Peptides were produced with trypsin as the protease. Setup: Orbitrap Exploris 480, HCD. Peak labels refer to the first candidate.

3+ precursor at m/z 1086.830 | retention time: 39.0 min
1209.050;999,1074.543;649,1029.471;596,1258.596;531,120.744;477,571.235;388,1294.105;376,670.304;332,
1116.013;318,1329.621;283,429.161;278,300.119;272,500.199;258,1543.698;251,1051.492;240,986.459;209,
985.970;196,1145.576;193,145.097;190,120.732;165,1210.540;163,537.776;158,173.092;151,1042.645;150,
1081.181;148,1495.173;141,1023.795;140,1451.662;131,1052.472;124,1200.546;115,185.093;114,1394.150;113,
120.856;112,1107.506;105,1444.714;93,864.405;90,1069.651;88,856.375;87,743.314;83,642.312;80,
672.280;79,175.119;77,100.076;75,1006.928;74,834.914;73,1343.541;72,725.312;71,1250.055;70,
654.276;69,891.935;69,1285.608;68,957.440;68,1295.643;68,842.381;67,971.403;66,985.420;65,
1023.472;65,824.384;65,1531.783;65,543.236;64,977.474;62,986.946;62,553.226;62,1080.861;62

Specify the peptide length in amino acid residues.
It contains 30 residues.

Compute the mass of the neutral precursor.
The value is 3257.468 Da, the product of (m/z − 1.00728) and 3.

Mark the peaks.
y7 (864.405), y8 +L (977.474), y9 +P (1074.543), y9 2+ (537.776), y10 +A (1145.576), y13 +GEL (1444.714), y14 +S (1531.783), y15 2+ +H (834.914), y16 2+ +N (891.935), y17 2+ +M (957.440), y18 2+ +G (985.970), y19 2+ +M (1051.492), y20 2+ +E (1116.013), y21 2+ +W (1209.050), y22 2+ +V (1258.596), y23 2+ +A (1294.105), y24 2+ +A (1329.621), y25 2+ +E (1394.150), y26 2+ +D (1451.662), y27 2+ +S (1495.173), y28 2+ +P (1543.698), y28 3+ (1029.471), b2 +AT (173.092), b7 (672.280), b8 +A (743.314), b9 +V (842.381), y20-NH3 2+ (1107.506), y21-NH3 2+ (1200.546), y22-NH3 2+ (1250.055), y23-NH3 2+ (1285.608), b7-H2O (654.276), b8-H2O (725.312), b9-H2O (824.384), a2 (145.097), PS internal (185.093), PSD internal (300.119), PSDE internal (429.161), PSDEA internal (500.199), PSDEAA internal (571.235)

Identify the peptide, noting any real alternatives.
ATPSDEAAVWEMGMNHSGELAPLCEMTRPK
Reliability: high